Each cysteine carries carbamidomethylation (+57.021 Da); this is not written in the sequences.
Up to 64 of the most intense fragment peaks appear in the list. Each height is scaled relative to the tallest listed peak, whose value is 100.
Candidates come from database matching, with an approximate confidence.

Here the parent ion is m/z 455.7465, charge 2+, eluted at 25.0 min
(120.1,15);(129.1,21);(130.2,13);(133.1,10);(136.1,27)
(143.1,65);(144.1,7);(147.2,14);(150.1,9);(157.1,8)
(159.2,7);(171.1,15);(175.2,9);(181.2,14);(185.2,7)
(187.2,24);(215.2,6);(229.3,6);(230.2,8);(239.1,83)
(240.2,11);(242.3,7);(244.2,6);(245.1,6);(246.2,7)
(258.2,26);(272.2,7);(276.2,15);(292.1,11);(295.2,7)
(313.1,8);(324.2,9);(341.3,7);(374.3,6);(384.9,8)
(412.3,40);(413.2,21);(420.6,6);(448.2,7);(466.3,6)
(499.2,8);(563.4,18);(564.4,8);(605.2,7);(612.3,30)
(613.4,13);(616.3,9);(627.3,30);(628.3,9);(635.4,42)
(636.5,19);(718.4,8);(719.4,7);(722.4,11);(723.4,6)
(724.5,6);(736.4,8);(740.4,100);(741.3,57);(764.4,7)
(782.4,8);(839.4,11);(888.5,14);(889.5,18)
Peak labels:
147.2: y1 +K
276.2: y2 +E
413.2: y3 +D[Cation:Na]
627.3: y5 +TI
740.4: y6 +L
839.4: y7 +V
171.1: b2 +AV
635.4: b6
764.4: b7 +E
129.1: y1-H2O
258.2: y2-H2O
722.4: y6-H2O
143.1: a2
736.4: a7
628.3: y5 isotope
636.5: b6 isotope
741.3: y6 isotope
First choice: AVLTIDEK with a sodium ion in place of a proton (+21.982 Da); the site is not settled
Confidence in the match: highly likely, 90%
Observed mass: 909.478 Da

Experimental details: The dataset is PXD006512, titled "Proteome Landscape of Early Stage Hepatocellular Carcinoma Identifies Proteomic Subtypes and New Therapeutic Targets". Sample organism: Homo sapiens. Peptides were generated by digestion with trypsin. Spectra were acquired by HCD fragmentation; the instrument was Orbitrap Fusion. The fragment scans are low resolution (about ±0.5 m/z).